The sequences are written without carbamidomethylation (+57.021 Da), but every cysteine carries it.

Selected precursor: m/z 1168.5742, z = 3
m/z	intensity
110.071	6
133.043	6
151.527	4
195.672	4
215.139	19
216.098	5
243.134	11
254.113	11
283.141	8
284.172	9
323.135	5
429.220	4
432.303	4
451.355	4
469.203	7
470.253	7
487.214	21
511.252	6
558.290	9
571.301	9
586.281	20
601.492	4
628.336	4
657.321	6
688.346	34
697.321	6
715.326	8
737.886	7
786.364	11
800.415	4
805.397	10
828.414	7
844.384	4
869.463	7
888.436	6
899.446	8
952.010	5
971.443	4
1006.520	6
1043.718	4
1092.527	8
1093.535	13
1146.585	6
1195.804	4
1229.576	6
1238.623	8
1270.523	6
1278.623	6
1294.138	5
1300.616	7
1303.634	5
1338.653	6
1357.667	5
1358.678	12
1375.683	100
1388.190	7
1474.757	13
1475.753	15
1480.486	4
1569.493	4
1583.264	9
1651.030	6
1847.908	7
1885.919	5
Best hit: IEPSSSQVAEGQTLDLNCVVPGQSHAQVTWHK picked at isotope +1 [0.75] / IEPSSSQVAEGQ(deam)TLDLNCVVPGQSHAQVTWHK [0.10]
Protein: Basement membrane-specific heparan sulfate proteoglycan core protein (HSPG2, P98160)
Precursor neutral mass: 3502.701 Da (M+1 peak)
Labelled peaks under the best match:
mz,ion
1375.683,y12
688.346,y12++
487.214,internal-PSSSQ
586.281,internal-PSSSQV
215.139,a2
1475.753,y13 isotope
1093.535,y9
1474.757,y13
1358.678,y12-NH3
243.134,b2
571.301,y4
284.172,y2
283.141,internal-PGQ
899.446,b9
869.463,y7
828.414,b8
737.886,y13++
1847.908,y16
470.253,y3
1006.520,y8
1278.623,y11
133.043,imm C(cam)
110.071,imm H
216.098,internal-SQ
1357.667,y12-H2O
1294.138,y23-NH3++
800.415,a8

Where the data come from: The sample was obtained from Homo sapiens. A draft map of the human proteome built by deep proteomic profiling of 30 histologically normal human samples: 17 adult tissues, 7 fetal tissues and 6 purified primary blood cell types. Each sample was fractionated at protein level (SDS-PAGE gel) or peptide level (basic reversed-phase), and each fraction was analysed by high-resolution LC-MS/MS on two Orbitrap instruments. Sample details: clinical group: histologically normal; time: adult; material: testis; extract: SDS-PAGE gel protein fractionation; method: gel fractionation, LTQ Orbitrap Elite; fraction: 03. For digestion, trypsin was used. The data were collected using HCD fragmentation.